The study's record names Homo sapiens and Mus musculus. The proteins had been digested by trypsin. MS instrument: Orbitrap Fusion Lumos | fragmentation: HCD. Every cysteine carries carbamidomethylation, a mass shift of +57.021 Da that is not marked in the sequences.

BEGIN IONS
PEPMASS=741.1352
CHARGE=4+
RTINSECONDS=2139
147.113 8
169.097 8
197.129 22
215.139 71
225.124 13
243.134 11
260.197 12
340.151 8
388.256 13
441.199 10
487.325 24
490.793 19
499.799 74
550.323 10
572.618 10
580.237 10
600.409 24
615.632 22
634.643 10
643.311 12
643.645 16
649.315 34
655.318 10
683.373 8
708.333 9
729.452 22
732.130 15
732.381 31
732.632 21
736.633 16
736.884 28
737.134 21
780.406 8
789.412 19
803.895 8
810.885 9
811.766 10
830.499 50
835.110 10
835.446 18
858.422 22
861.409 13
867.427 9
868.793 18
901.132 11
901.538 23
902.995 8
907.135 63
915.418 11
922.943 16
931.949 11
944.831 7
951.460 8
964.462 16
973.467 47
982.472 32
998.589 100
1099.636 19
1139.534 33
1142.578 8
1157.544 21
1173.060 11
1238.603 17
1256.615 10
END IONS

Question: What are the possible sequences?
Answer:
#1 ELDTAIRENDVKPDHETPATEIVQLK (prob. 0.99)

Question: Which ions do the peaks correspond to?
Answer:
y9	998.589
y9++	499.799
a2	215.139
y24+++	907.135
y7	830.499
b17-H2O++	973.467
b10-H2O	1139.534
b17++	982.472
b13-H2O++	732.381
precursor-NH3++++	736.884
y5	600.409
y4	487.325
y8	901.538
y6	729.452
b15-H2O++	858.422
precursor-NH3++++ isotope	737.134
b10	1157.544
y10	1099.636
y9-H2O++	490.793
y14++	789.412
y22+++ isotope	835.446
y23+++	868.793
b11-H2O	1238.603
precursor-H2O++++	736.633
b16-H2O++	922.943
b2-H2O	225.124
y3	388.256
y2	260.197
b16++	931.949
b2	243.134
b21-NH3++	1173.060
b11	1256.615
y22+++	835.110
internal PDHET	580.237
b17+++	655.318
y10++	550.323
b4-H2O	441.199
b15++	867.427
y16++	902.995
y14-H2O++	780.406
internal PA	169.097
y1	147.113
y12++	683.373
b3-H2O	340.151
y25+++	944.831

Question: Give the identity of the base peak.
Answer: That peak, m/z 998.589, is y9: the last 9 residues (PATEIVQLK), charge 1+.

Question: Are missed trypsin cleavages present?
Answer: After R7; 1 in total.

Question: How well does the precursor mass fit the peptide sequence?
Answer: From the calculated m/z, 741.1346, an error of +0.9 ppm follows.

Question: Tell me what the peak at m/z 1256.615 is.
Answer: The m/z 1256.615 peak is b11, meaning the first 11 residues (ELDTAIRENDV), charge 1+.